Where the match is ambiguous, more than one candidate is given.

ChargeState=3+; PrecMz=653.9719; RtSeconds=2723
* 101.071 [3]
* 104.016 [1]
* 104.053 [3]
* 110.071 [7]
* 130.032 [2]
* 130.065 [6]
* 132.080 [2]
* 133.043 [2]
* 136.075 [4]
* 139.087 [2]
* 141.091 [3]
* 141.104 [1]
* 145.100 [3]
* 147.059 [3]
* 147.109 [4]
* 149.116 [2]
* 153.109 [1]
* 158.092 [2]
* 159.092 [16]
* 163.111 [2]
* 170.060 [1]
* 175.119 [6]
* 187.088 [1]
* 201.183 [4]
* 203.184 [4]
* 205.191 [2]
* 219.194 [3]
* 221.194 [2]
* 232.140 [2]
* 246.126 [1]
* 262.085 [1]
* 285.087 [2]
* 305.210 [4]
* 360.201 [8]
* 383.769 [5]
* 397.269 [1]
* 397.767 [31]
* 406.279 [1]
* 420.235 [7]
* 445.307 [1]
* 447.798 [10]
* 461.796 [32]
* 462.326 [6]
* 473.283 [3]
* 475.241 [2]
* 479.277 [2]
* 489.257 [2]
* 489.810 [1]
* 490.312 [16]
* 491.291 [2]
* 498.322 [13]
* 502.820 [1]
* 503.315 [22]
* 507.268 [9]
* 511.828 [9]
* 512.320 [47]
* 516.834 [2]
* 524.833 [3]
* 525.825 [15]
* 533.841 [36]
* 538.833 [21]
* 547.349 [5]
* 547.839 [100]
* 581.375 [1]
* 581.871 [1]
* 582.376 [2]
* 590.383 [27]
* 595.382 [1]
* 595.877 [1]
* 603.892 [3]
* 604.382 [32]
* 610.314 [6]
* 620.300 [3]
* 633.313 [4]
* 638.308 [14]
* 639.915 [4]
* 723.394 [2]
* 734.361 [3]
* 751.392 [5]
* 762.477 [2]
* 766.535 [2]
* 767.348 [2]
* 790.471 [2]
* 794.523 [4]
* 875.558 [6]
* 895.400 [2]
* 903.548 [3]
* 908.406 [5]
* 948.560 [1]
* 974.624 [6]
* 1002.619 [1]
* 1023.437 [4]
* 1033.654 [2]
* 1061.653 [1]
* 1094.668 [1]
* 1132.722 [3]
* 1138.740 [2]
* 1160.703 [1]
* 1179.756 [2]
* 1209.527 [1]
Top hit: (itraq8)-DSMIWDC(pam)TC(cam)IGAGR
Probability: 75%
Close rivals: none of these (25%)
Neutral mass: 1958.894 Da
Explained peaks: {"imm W": 159.09, "b3": 638.31, "b2": 507.27, "y4": 360.20, "b1": 420.24, "y1": 175.12, "a3": 610.31, "b4": 751.39, "y8": 908.41, "y9": 1023.44, "y6": 633.31, "tag ion": 305.21, "b3-H2O": 620.30, "y7": 734.36, "y5": 473.28, "imm M": 104.05, "b2-H2O": 489.26, "y1-NH3": 158.09, "imm C(cam)": 133.04, "y2": 232.14, "a2": 479.28, "y10": 1209.53}

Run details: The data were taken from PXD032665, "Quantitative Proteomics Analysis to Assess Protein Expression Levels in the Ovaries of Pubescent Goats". Sample origin: Capra hircus. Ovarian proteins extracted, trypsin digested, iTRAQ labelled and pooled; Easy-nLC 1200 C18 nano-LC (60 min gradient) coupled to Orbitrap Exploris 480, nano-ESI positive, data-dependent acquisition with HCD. Conditions of this sample: strain: Anhui white goat; material: ovary; itraq mix: prepubertal and pubertal ovaries. Cleavage enzyme: trypsin.